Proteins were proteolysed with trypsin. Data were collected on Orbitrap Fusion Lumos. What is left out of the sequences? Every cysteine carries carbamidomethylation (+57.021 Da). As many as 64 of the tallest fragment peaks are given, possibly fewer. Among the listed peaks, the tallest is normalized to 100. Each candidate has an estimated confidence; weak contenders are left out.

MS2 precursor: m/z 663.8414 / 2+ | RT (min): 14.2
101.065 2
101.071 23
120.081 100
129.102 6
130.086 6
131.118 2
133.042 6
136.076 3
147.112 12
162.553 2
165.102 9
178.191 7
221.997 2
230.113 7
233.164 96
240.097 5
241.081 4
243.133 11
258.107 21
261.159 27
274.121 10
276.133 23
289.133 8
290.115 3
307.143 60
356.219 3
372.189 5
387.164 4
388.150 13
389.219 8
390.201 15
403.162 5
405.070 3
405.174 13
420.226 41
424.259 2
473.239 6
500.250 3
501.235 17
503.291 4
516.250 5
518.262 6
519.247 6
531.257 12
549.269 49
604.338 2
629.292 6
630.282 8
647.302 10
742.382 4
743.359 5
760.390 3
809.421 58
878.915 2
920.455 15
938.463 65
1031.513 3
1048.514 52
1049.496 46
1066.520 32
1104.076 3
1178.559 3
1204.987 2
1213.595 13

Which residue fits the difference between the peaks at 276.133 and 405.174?
The distance between the peaks is 129.041, which fits the residue mass of glutamate (E), 129.043.

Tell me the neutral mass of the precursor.
The neutral mass is 1325.668 Da, from (m/z − 1.00728) × 2.

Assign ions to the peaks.
147.11 y1 | 261.16 y2 | 390.20 y3 | 809.42 y6 | 276.13 b2 | 405.17 b3 | 518.26 b4 | 1066.52 b8 | 129.10 y1-H2O | 130.09 y1-NH3 | 372.19 y3-H2O | 387.16 b3-H2O | 388.15 b3-NH3 | 500.25 b4-H2O | 501.24 b4-NH3 | 920.46 b7-NH3 | 1048.51 b8-H2O | 1049.50 b8-NH3 | 420.23 internal-YQK | 549.27 internal-YQKE | 101.07 immonium Q | 136.08 immonium Y

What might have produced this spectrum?
* KM(+15.99)EIYQKENK, 0.95

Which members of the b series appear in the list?
b2, b3, b4 and b8.